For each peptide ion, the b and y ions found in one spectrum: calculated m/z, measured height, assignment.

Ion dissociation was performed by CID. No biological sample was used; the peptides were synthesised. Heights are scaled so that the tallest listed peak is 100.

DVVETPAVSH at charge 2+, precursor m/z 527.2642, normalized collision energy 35
156.08: 1 (y1+)
215.10: 51 (b2+)
243.11: 4 (y2+)
314.17: 37 (b3+)
342.18: 2 (y3+)
370.68: 1 (y7++)
413.21: 3 (y4+)
420.22: 95 (y8++)
443.21: 31 (b4+)
469.75: 3 (y9++)
510.27: 65 (y5+)
544.26: 29 (b5+)
611.31: 71 (y6+)
641.31: 1 (b6+)
712.35: 2 (b7+)
740.36: 100 (y7+)
811.42: 5 (b8+)
839.43: 95 (y8+)
898.45: 1 (b9+)

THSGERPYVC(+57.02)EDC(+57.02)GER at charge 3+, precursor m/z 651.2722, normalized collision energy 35
239.11: 1 (b2+)
261.11: 6 (y4++)
304.16: 2 (y2+)
318.62: 2 (y5++)
334.66: 6 (b6++)
361.18: 6 (y3+)
383.17: 23 (b4+)
463.16: 17 (y7++)
464.72: 62 (b8++)
512.69: 17 (y8++)
514.25: 60 (b9++)
521.21: 14 (y4+)
594.27: 35 (b10++)
636.24: 42 (y5+)
642.75: 100 (y10++)
658.79: 3 (b11++)
668.31: 43 (b6+)
716.30: 16 (b12++)
720.80: 2 (y11++)
765.28: 36 (y6+)
785.32: 27 (y12++)
796.32: 8 (b13++)
813.84: 3 (y13++)
824.83: 3 (b14++)
857.35: 3 (y14++)
889.35: 14 (b15++)
925.31: 80 (y7+)
925.88: 26 (y15++)
928.43: 24 (b8+)
1024.38: 20 (y8+)
1027.50: 17 (b9+)
1187.45: 4 (y9+)
1284.50: 4 (y10+)

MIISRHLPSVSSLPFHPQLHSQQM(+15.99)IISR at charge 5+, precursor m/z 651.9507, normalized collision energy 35
245.13: 8 (b2+)
262.15: 4 (y2+)
369.71: 8 (b6++)
375.24: 6 (y3+)
382.21: 4 (y6++)
426.25: 36 (b7++)
436.91: 2 (b12+++)
445.25: 4 (b4+)
452.91: 4 (y11+++)
474.78: 4 (b8++)
485.26: 9 (y12+++)
488.32: 8 (y4+)
489.76: 8 (y8++)
506.95: 2 (b14+++)
518.29: 8 (b9++)
530.94: 4 (y13+++)
555.98: 4 (b15+++)
558.28: 2 (y9++)
567.83: 13 (b10++)
579.97: 13 (y14+++)
601.35: 13 (b5+)
611.34: 6 (b11++)
612.32: 17 (y15+++)
614.83: 6 (y10++)
634.01: 23 (b17+++)
635.35: 30 (y5+)
676.70: 4 (b18+++)
678.86: 9 (y11++)
708.03: 38 (y18+++)
711.40: 9 (b13++)
714.39: 9 (b19+++)
727.38: 42 (y12++)
738.41: 26 (b6+)
741.06: 25 (y19+++)
759.93: 13 (b14++)
763.41: 9 (y6+)
770.07: 11 (y20+++)
789.09: 4 (b21+++)
795.91: 9 (y13++)
802.42: 100 (y21+++)
831.78: 11 (b22+++)
833.46: 13 (b15++)
851.49: 60 (b7+)
869.45: 6 (y14++)
874.46: 4 (b23+++)
885.80: 8 (y23+++)
891.47: 6 (y7+)
901.99: 8 (b16++)
917.97: 51 (y15++)
950.52: 2 (b17++)
961.17: 4 (b25+++)
966.84: 2 (y25+++)
974.51: 8 (y16++)
978.50: 2 (y8+)
1018.03: 6 (y17++)
1061.55: 8 (y18++)
1071.09: 2 (b19++)
1111.08: 4 (y19++)

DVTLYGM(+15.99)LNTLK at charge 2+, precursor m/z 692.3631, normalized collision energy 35
215.10: 3 (b2+)
260.20: 3 (y2+)
316.15: 13 (b3+)
361.24: 11 (y3+)
396.72: 1 (y7++)
429.23: 17 (b4+)
475.29: 25 (y4+)
478.25: 8 (y8++)
534.79: 7 (y9++)
585.32: 83 (y10++)
588.37: 9 (y5+)
592.30: 33 (b5+)
634.85: 7 (y11++)
649.32: 7 (b6+)
735.41: 8 (y6+)
792.43: 96 (y7+)
796.35: 6 (b7+)
909.44: 17 (b8+)
955.49: 100 (y8+)
1023.48: 14 (b9+)
1068.58: 16 (y9+)
1124.53: 7 (b10+)
1169.62: 9 (y10+)
1237.61: 10 (b11+)

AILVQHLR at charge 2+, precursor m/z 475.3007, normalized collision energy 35
175.12: 5 (y1+)
185.13: 19 (b2+)
277.16: 2 (y4++)
288.20: 8 (y2+)
298.21: 23 (b3+)
326.70: 7 (y5++)
383.24: 100 (y6++)
397.28: 6 (b4+)
425.26: 22 (y3+)
439.78: 8 (y7++)
525.34: 1 (b5+)
553.32: 52 (y4+)
652.39: 44 (y5+)
662.40: 5 (b6+)
765.47: 42 (y6+)
775.48: 8 (b7+)

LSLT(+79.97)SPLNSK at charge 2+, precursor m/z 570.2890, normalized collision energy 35
201.12: 18 (b2+)
234.14: 16 (y2+)
314.21: 6 (b3+)
348.19: 20 (y3+)
413.69: 2 (y7++)
461.27: 14 (y4+)
470.23: 50 (y8++)
495.22: 8 (b4+)
513.75: 41 (y9++)
558.32: 100 (y5+)
582.25: 4 (b5+)
645.36: 78 (y6+)
679.31: 1 (b6+)
792.39: 4 (b7+)
826.37: 30 (y7+)
906.43: 8 (b8+)
939.45: 29 (y8+)
993.47: 4 (b9+)
1026.49: 13 (y9+)

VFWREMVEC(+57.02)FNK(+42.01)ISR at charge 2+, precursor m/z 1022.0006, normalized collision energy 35
375.24: 2 (y3+)
433.22: 3 (b3+)
483.74: 3 (y7++)
539.26: 2 (b8++)
545.34: 15 (y4+)
548.27: 2 (y8++)
589.32: 25 (b4+)
597.80: 1 (y9++)
659.38: 10 (y5+)
718.37: 12 (b5+)
806.45: 21 (y6+)
834.89: 20 (b12++)
849.41: 11 (b6+)
898.93: 27 (y13++)
934.94: 2 (b14++)
948.48: 35 (b7+)
966.48: 100 (y7+)
972.47: 17 (y14++)
1077.52: 81 (b8+)
1095.53: 73 (y8+)
1194.59: 31 (y9+)
1237.55: 12 (b9+)
1325.63: 44 (y10+)
1384.62: 14 (b10+)
1454.68: 73 (y11+)
1498.66: 29 (b11+)
1610.78: 2 (y12+)
1668.77: 12 (b12+)
1781.85: 9 (b13+)
1868.88: 7 (b14+)

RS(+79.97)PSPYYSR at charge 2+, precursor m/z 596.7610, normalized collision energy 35
175.12: 2 (y1+)
262.15: 2 (y2+)
324.11: 51 (b2+)
425.21: 3 (y3+)
508.19: 3 (b4+)
518.71: 2 (y8++)
588.28: 14 (y4+)
685.33: 21 (y5+)
768.31: 3 (b6+)
869.42: 100 (y7+)
931.37: 4 (b7+)
1018.40: 5 (b8+)
1036.41: 2 (y8+)

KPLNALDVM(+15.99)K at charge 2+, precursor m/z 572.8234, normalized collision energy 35
226.15: 13 (b2+)
294.15: 9 (y2+)
393.22: 70 (y3+)
499.77: 4 (b9++)
508.24: 9 (y4+)
508.78: 52 (y9++)
524.32: 4 (b5+)
621.33: 9 (y5+)
637.40: 9 (b6+)
692.36: 13 (y6+)
752.43: 100 (b7+)
806.41: 26 (y7+)
851.50: 22 (b8+)
919.49: 26 (y8+)
998.53: 22 (b9+)
1016.54: 48 (y9+)

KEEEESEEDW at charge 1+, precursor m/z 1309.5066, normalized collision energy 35
516.23: 2 (b4+)
645.27: 6 (b5+)
732.30: 4 (b6+)
861.35: 14 (b7+)
923.33: 2 (y7+)
990.39: 25 (b8+)
1052.37: 2 (y8+)
1105.42: 100 (b9+)
1181.41: 1 (y9+)

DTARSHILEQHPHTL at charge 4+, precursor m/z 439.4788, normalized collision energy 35
132.10: 2 (y1+)
217.08: 3 (b2+)
233.15: 6 (y2+)
234.13: 2 (y4++)
288.12: 1 (b3+)
302.66: 1 (y5++)
325.51: 4 (y8+++)
334.66: 13 (b6++)
363.20: 5 (y9+++)
366.69: 6 (y6++)
370.21: 2 (y3+)
391.20: 12 (b7++)
408.89: 6 (y10+++)
431.21: 100 (y7++)
447.74: 5 (b8++)
467.26: 10 (y4+)
487.76: 11 (y8++)
489.93: 3 (y12+++)
508.26: 34 (b13+++)
512.26: 30 (b9++)
513.61: 33 (y13+++)
531.25: 2 (b5+)
541.94: 17 (b14+++)
544.30: 17 (y9++)
547.29: 4 (y14+++)
576.29: 10 (b10++)
604.32: 2 (y5+)
644.82: 6 (b11++)
668.31: 11 (b6+)
732.38: 1 (y6+)
781.40: 2 (b7+)
861.42: 2 (y7+)

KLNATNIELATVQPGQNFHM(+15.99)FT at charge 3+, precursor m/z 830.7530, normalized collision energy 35
356.23: 2 (b3+)
414.17: 2 (y3+)
427.27: 2 (b4+)
470.70: 2 (y7++)
499.29: 6 (b9++)
528.31: 4 (b5+)
534.81: 4 (b10++)
547.74: 54 (y9++)
551.23: 10 (y4+)
585.33: 17 (b11++)
611.77: 15 (y10++)
634.86: 15 (b12++)
642.36: 9 (b6+)
661.30: 4 (y11++)
698.30: 5 (y5+)
698.89: 50 (b13++)
711.83: 11 (y12++)
747.42: 12 (b14++)
755.44: 10 (b7+)
775.93: 6 (b15++)
803.89: 18 (y14++)
812.34: 25 (y6+)
839.96: 2 (b16++)
868.41: 3 (y15++)
884.48: 10 (b8+)
896.98: 6 (b17++)
924.95: 4 (y16++)
940.40: 6 (y7+)
970.52: 19 (b18++)
981.97: 2 (y17++)
997.42: 12 (y8+)
1032.50: 4 (y18++)
1039.04: 6 (b19++)
1068.01: 3 (y19++)
1068.60: 14 (b10+)
1094.47: 100 (y9+)
1112.56: 8 (b20++)
1125.04: 2 (y20++)
1169.65: 9 (b11+)
1181.58: 2 (y21++)
1186.10: 5 (b21++)
1222.53: 27 (y10+)
1268.72: 13 (b12+)
1321.60: 2 (y11+)
1396.78: 20 (b13+)
1422.65: 2 (y12+)